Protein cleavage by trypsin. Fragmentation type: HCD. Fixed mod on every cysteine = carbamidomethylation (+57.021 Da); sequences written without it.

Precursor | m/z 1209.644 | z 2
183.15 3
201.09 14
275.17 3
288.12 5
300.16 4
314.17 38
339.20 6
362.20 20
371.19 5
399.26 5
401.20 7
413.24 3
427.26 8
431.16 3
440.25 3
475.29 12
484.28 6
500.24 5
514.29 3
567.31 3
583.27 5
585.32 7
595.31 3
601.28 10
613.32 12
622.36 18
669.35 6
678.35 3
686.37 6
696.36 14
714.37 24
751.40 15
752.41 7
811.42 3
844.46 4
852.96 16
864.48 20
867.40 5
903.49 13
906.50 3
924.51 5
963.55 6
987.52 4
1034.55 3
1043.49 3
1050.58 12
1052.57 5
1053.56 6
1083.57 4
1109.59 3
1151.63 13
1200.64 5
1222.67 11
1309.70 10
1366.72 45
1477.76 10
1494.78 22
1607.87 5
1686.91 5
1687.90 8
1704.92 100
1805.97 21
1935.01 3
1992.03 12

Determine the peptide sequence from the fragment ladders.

Neutral precursor mass: 2417.273 Da, from m/z 1209.644 at charge 2+.

Take water plus a proton (19.018) as the start and read the y series from the C-terminus:
y2 275.17: +256.15 = maybe K + Q; order not shown
y3 362.20: +87.03 = S
y4 475.29: +113.09 = L/I
y5 622.36: +147.07 = F
y6 751.40: +129.04 = E
y7 864.48: +113.08 = L/I
y8 963.55: +99.07 = V
y9 1050.58: +87.03 = S
y10 1151.63: +101.05 = T
y11 1222.67: +71.04 = A
y12 1309.70: +87.03 = S
y13 1366.72: +57.02 = G
y14 1494.78: +128.06 = Q
y15 1607.87: +113.09 = L/I
y16 1704.92: +97.05 = P
y17 1805.97: +101.05 = T
y18 1935.01: +129.04 = E
y19 1992.03: +57.02 = G
From the last y ion to the intact peptide (MH+): 426.25 = a gap, not read here

With a proton (1.007) as the starting point, the b ladder from the N-terminus reads:
b2 201.09: +200.08 = maybe A + E; order not shown
b3 314.17: +113.08 = L/I
b4 427.26: +113.09 = L/I
b5 484.28: +57.02 = G
b6 613.32: +129.04 = E
b7 714.37: +101.05 = T
b8 811.42: +97.05 = P
b9 924.51: +113.09 = L/I
b10 1052.57: +128.06 = Q
b11 1109.59: +57.02 = G

That gives [gap 200.08]LLGETPLQGSATSVLEFLS[gap 256.15]; these steps do not settle the rest. Each L may be isoleucine.

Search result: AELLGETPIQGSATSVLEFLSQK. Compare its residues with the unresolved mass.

200.08 Da is AE, whose residues add up to 200.080.
256.15 Da is QK, whose residues add up to 256.154.
Its calculated mass is 2417.269 Da, and the precursor gives 2417.273.

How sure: 0.99
Identified fragments: [(201.09, "b2"), (275.17, "y2"), (288.12, "internal GET"), (300.16, "internal LGE"), (314.17, "b3"), (339.20, "internal PIQ"), (362.20, "y3"), (399.26, "a4"), (401.20, "internal LGET"), (413.24, "internal ELLG"), (427.26, "b4"), (440.25, "internal TPIQ"), (475.29, "y4"), (484.28, "b5"), (585.32, "a6"), (595.31, "b6-H2O"), (613.32, "b6"), (622.36, "y5"), (686.37, "a7"), (696.36, "b7-H2O"), (714.37, "b7"), (751.40, "y6"), (811.42, "b8"), (844.46, "y16-NH3++"), (852.96, "y16++"), (864.48, "y7"), (903.49, "y17++"), (906.50, "b9-H2O"), (924.51, "b9"), (963.55, "y8"), (987.52, "y19-H2O++"), (1034.55, "b10-H2O"), (1050.58, "y9"), (1052.57, "b10"), (1053.56, "b10 iso1"), (1109.59, "b11"), (1151.63, "y10"), (1200.64, "precursor-H2O++"), (1222.67, "y11"), (1309.70, "y12"), (1366.72, "y13"), (1477.76, "y14-NH3"), (1494.78, "y14"), (1607.87, "y15"), (1686.91, "y16-H2O"), (1687.90, "y16-NH3"), (1704.92, "y16"), (1805.97, "y17"), (1935.01, "y18"), (1992.03, "y19")]